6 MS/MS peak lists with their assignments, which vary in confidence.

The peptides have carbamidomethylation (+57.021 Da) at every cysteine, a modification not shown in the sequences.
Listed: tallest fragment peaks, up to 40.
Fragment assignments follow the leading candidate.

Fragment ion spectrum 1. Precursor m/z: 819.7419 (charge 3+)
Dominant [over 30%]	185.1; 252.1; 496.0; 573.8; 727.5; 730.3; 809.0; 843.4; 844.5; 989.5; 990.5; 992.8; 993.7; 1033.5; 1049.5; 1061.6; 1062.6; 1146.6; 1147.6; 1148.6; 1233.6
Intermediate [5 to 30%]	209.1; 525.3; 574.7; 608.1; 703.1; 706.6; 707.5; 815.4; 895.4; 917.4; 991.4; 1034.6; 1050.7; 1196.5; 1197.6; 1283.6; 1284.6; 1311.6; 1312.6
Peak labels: none
Sequence: unidentified

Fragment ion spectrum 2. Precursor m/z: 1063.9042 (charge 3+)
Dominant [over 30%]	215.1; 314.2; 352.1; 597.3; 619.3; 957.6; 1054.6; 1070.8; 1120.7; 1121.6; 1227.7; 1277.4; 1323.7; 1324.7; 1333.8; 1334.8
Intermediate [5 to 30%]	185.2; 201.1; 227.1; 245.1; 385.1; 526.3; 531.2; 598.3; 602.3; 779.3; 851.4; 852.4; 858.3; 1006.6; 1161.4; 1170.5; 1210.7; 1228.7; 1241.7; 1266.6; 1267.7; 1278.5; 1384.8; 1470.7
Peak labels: none
Sequence: no confident match

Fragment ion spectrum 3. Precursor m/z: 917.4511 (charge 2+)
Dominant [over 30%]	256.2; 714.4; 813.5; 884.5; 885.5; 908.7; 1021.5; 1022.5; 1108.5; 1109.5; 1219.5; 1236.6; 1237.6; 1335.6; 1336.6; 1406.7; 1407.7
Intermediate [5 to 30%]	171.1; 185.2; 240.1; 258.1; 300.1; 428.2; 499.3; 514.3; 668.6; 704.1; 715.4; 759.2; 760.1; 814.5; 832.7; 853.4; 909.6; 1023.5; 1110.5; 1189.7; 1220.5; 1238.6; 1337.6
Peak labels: y1 = 185.2, y2 = 256.2, y4 = 514.3, y6 = 714.4, y8 = 884.5, y9 = 1021.5, y10 = 1108.5, y11 = 1236.6, y12 = 1335.6, y12++ = 668.6, y13 = 1406.7, y13++ = 704.1, y15++ = 832.7, b2 = 171.1, b3 = 300.1, b4 = 428.2, b5 = 499.3, y11-NH3 = 1219.5, y7 or b8 = 813.5, precursor-H2O++ = 908.7, y6 isotope = 715.4, y8 isotope = 885.5, y9 isotope = 1022.5, y10 isotope = 1109.5, y11-NH3 isotope = 1220.5, y11 isotope = 1237.6, y12 isotope = 1336.6, y13 isotope = 1407.7
Sequence: GIEQAVQSHAVAEEEAR[Label:13C(6)15N(4)]
Est. probability: 0.99
Precursor error: -0.9 ppm

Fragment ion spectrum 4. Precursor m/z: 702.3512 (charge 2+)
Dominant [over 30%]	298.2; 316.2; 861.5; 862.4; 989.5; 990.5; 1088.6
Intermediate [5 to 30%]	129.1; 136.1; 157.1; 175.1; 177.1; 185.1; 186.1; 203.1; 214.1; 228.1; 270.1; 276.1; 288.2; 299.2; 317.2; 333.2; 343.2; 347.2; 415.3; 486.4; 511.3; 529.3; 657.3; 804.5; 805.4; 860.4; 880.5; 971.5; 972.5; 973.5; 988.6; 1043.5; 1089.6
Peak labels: y1 = 185.1, y3 = 343.2, y4 = 529.3, y5 = 657.3, y6 = 804.5, y7 = 861.5, y8 = 989.5, y9 = 1088.6, b2 = 203.1, b3 = 316.2, b4 = 415.3, y4-H2O = 511.3, y8-H2O = 971.5, y8-NH3 = 972.5, y8-H2O++ = 486.4, b3-H2O = 298.2, b9-H2O = 1043.5, a2 = 175.1, a3 = 288.2, y6 isotope = 805.4, y7 isotope = 862.4, y8-NH3 isotope = 973.5, y8 isotope = 990.5, y9 isotope = 1089.6
Sequence: DSIVQGFQWGTR[Label:13C(6)15N(4)]
Est. probability: 0.99
Precursor error: +0.7 ppm

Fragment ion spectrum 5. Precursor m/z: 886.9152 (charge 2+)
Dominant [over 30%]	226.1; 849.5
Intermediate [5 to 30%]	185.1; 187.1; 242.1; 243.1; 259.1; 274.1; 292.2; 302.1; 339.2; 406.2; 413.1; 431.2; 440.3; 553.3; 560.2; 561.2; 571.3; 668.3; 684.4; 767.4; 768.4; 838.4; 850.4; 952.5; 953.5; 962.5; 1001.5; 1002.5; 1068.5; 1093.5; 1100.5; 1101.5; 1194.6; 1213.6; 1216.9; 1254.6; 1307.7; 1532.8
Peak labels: y2 = 292.2, y3 = 406.2, y4 = 553.3, y5 = 668.3, y6 = 767.4, y7 = 838.4, y8 = 1001.5, y9 = 1100.5, y10 = 1213.6, b3 = 302.1, b4 = 431.2, b5 = 560.2, b4-H2O = 413.1, a3 = 274.1, y6 isotope = 768.4, y8 isotope = 1002.5, y9 isotope = 1101.5
Sequence: DGEEEIVYAVDFNHK[Label:13C(6)15N(2)]
Est. probability: 0.99
Precursor error: +0.8 ppm

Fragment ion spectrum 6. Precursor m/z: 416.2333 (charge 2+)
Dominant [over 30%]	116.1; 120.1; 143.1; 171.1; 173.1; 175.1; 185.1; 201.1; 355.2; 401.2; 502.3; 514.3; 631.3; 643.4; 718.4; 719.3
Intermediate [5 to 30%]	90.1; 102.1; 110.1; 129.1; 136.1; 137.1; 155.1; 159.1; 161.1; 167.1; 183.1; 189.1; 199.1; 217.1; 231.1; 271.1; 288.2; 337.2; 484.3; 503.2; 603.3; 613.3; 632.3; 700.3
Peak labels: y1 = 185.1, y3 = 355.2, y4 = 502.3, y5 = 631.3, y6 = 718.4, b2 = 201.1, y1-H2O = 167.1, y3-H2O = 337.2, y4-H2O = 484.3, y5-H2O = 613.3, y6-H2O = 700.3, b2-H2O = 183.1, a2 = 173.1, Imm-F = 120.1, y4 isotope = 503.2, y5 isotope = 632.3, y6 isotope = 719.3
Sequence: LSEFGIR[Label:13C(6)15N(4)]
Est. probability: 0.99
Precursor error: -0.6 ppm

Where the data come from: The sample originates from Homo sapiens. Acquisition instrument: Orbitrap Fusion. Fragment tolerance: 0.5 m/z.